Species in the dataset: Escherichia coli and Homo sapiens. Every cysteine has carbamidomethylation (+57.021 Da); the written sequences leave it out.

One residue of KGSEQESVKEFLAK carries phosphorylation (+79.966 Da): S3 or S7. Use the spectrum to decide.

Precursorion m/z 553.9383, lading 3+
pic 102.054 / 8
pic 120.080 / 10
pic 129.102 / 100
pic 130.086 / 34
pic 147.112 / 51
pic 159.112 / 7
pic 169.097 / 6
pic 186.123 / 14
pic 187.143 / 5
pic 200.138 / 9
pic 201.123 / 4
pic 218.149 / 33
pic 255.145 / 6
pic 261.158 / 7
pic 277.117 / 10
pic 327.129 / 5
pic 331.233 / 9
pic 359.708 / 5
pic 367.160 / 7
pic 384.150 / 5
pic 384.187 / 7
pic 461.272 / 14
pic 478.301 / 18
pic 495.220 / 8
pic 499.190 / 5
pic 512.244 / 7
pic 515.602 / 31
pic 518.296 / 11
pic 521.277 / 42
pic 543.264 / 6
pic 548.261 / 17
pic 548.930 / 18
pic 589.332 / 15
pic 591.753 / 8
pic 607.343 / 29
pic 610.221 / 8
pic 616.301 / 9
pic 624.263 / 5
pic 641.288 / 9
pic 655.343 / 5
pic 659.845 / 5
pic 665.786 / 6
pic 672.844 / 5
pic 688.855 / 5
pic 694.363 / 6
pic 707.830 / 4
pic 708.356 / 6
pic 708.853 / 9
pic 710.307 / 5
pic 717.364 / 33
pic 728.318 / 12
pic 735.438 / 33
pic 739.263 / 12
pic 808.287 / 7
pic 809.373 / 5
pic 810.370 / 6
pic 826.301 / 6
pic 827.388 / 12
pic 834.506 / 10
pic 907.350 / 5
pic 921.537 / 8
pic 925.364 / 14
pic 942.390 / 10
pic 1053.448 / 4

Modification at S3 explains b5 at 610.221, b6 at 739.263 and y8 at 921.537; modification at S7 does not. The modification is on S3: KGS[Phospho]EQESVKEFLAK.

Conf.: 0.99
Peak annotations:
- immonium E, 102.054
- immonium F, 120.080
- y1-H2O, 129.102
- y1-NH3, 130.086
- y1, 147.112
- b2-NH3, 169.097
- b2, 186.123
- y2-H2O, 200.138
- y2-NH3, 201.123
- y2, 218.149
- b3-H3PO4, 255.145
- FL internal, 261.158
- EF internal, 277.117
- y3, 331.233
- y6-NH3++, 359.708
- b4-H3PO4, 384.187
- y8++, 461.272
- y4, 478.301
- b5-H3PO4, 512.244
- KEFL internal, 518.296
- precursor-H3PO4+++, 521.277
- precursor-NH3+++, 548.261
- y5-H2O, 589.332
- b10++, 591.753
- y5, 607.343
- b5, 610.221
- b11-H3PO4++, 616.301
- b6-H3PO4, 641.288
- b12-H3PO4++, 672.844
- y12-H3PO4++, 688.855
- b13-H3PO4++, 708.356
- b13-H3PO4++ isotope, 708.853
- y13-H3PO4++, 717.364
- b7-H3PO4, 728.318
- y6, 735.438
- b6, 739.263
- b7-H2O, 808.287
- b7, 826.301
- b8-H3PO4, 827.388
- y7, 834.506
- b8-H2O, 907.350
- y8, 921.537
- b8, 925.364
- b9, 1053.448